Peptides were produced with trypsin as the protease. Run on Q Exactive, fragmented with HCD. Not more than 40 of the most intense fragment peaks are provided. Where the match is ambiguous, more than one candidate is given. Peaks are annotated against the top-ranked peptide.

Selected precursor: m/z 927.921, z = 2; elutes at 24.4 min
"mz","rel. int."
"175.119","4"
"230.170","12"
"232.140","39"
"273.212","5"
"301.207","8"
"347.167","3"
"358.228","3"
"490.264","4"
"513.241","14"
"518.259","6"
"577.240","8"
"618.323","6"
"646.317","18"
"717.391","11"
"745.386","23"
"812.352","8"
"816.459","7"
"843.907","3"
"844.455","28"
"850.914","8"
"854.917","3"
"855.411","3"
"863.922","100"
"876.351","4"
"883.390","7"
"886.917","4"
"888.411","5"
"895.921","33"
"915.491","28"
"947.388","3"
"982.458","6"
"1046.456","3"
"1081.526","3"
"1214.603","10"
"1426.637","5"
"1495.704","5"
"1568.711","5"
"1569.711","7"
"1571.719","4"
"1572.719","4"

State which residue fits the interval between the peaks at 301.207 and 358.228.
Measured gap 57.021 versus residue mass 57.021: a match to glycine (G).

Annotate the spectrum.
y(1) +R: 175.12
y(2) +G: 232.14
y(3) +D: 347.17
b(1) +[+229.1629]-A: 301.21
b(2) +G: 358.23
b(3) +C[+57.0215]: 518.26
b(4) +Q: 646.32
b(5) +V: 745.39
b(6) +V: 844.46
b(7) +A: 915.49
b(10) +PSD: 1214.60
y(5)-CH4SO: 577.24
y(8)-CH4SO: 876.35
y(9)-CH4SO: 947.39
y(10)-CH4SO: 1046.46
a(1): 273.21
a(3): 490.26
a(4): 618.32
a(5): 717.39
a(6): 816.46
precursor-CH4SO++: 895.92
whole tag: 230.17

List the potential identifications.
#1 [+229.1629]-AGC[+57.0215]QVVAPSDM[+15.9949]M[+15.9949]DGR (0.99)

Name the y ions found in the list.
y1, y2 and y3.

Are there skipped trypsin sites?
Zero missed sites.

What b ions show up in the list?
b1, b2, b3, b4, b5, b6, b7 and b10.

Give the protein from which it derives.
Delta-aminolevulinic acid dehydratase (Alad, P06214), residues 160 to 174.